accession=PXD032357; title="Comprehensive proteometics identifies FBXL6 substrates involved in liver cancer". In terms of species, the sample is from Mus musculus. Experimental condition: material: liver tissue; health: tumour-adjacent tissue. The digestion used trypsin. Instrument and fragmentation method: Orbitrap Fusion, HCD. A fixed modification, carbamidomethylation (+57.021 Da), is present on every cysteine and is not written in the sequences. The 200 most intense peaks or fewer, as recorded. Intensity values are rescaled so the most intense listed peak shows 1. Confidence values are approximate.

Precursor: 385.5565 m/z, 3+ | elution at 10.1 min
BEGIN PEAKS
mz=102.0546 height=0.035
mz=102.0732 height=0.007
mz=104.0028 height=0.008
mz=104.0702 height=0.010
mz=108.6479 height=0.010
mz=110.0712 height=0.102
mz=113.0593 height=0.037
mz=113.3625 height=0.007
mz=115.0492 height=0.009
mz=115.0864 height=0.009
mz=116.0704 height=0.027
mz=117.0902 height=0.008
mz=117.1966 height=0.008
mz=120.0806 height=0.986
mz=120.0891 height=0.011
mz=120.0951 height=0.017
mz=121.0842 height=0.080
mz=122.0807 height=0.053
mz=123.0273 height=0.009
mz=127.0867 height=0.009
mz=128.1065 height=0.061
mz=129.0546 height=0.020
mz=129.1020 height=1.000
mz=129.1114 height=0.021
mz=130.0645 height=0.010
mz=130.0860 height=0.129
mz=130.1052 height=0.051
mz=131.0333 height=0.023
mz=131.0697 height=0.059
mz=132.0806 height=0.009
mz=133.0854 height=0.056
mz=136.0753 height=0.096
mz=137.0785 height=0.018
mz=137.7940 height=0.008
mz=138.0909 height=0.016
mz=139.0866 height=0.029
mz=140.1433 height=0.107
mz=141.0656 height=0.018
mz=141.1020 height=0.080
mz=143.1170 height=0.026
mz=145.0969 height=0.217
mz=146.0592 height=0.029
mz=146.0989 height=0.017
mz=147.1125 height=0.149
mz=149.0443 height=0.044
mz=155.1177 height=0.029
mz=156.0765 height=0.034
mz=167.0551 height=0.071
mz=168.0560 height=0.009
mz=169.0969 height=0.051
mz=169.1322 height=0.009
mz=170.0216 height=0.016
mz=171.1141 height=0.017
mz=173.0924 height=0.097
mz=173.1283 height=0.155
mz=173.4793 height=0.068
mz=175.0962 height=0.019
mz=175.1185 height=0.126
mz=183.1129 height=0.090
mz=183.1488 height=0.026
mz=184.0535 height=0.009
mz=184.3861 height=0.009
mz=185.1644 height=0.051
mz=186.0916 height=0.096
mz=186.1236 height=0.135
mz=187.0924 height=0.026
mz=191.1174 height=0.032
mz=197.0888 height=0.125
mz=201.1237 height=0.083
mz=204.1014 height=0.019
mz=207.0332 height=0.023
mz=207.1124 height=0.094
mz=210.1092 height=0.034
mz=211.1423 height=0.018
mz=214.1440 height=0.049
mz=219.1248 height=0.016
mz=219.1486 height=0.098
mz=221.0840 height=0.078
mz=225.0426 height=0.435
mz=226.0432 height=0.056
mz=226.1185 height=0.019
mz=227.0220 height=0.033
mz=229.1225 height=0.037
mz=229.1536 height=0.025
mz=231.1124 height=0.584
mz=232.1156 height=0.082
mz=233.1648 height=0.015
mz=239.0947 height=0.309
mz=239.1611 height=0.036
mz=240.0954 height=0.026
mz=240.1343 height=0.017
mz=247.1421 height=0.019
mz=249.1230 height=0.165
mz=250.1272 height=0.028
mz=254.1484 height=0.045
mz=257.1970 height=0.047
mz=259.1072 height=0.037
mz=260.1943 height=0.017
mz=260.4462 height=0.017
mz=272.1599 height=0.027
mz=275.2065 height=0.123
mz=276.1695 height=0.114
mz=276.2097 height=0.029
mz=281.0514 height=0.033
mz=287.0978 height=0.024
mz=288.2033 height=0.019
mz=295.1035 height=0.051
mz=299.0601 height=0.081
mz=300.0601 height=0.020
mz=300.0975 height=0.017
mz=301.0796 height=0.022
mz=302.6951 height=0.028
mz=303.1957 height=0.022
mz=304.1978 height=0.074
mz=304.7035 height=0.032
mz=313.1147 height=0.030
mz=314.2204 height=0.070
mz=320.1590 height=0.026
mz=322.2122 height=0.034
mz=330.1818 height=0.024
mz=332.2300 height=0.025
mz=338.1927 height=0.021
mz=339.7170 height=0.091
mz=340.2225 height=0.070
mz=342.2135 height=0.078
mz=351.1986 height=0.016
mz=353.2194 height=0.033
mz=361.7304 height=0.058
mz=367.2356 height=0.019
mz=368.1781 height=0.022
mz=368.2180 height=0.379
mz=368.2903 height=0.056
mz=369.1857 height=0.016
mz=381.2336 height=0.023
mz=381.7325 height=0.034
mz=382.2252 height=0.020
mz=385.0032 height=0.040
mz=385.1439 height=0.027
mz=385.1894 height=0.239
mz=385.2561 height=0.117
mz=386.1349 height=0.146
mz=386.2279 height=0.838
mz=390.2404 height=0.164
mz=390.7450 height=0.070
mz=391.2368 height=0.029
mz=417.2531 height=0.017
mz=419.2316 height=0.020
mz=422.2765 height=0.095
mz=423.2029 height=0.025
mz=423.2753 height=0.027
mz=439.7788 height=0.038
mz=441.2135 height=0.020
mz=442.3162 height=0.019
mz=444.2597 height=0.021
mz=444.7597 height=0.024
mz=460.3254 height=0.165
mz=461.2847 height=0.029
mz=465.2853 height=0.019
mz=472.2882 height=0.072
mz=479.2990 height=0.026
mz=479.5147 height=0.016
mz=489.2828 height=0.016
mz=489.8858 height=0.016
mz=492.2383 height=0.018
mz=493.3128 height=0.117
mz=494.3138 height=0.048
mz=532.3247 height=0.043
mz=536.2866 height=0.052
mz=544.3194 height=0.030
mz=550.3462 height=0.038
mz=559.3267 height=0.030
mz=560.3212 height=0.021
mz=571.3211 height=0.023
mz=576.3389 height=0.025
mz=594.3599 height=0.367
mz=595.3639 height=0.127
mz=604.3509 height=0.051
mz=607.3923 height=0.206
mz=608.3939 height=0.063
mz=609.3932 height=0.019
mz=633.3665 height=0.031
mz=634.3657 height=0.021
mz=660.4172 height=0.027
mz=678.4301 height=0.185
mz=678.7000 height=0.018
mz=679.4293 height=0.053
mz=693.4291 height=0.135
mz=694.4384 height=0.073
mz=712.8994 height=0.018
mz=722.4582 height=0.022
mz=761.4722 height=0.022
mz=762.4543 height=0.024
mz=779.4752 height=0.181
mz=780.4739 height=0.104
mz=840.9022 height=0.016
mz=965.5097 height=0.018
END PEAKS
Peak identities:
y1 +K 147.1125
y3 +KG 332.2300
y4 +K 460.3254
y5 +F 607.3923
y5++ 304.1978
y6 +A 678.4301
y6++ 339.7170
y7 +T 779.4752
y7++ 390.2404
y8++ +V 439.7788
y1-H2O 129.1020
y1-NH3 130.0860
y2-H2O 186.1236
y3-H2O 314.2204
y4-H2O 442.3162
y7-H2O 761.4722
y7-NH3 762.4543
y7-H2O++ 381.2336
y7-NH3++ 381.7325
b2-H2O 259.1072
a1 102.0546
a2 249.1230
int VTA-H2O 254.1484
int VTA 272.1599
int TAF 320.1590
int FVTA 419.2316
int FKKG 461.2847
immonium F 120.0806
immonium F isotope 121.0842
a2 isotope 250.1272
y7++ isotope 390.7450
y5 isotope 608.3939
y5 2nd isotope 609.3932
y6 isotope 679.4293
y7 isotope 780.4739
Peptide candidates:
1. EFVTAFKKGK: 0.99
PTMs: none; Formula: C55H87N13O14; Monoisotopic mass: 1153.6495 Da; Matched intensity: 32%; Cleavages seen: 7 of 9; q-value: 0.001; From protein: Protein disulfide-isomerase A4 (Pdia4, P08003); Position in protein: 493-502; Taxon: Mus musculus; Measured neutral mass: 1153.648 Da; Residues whose order the peaks leave open: E1-F2, K8-G9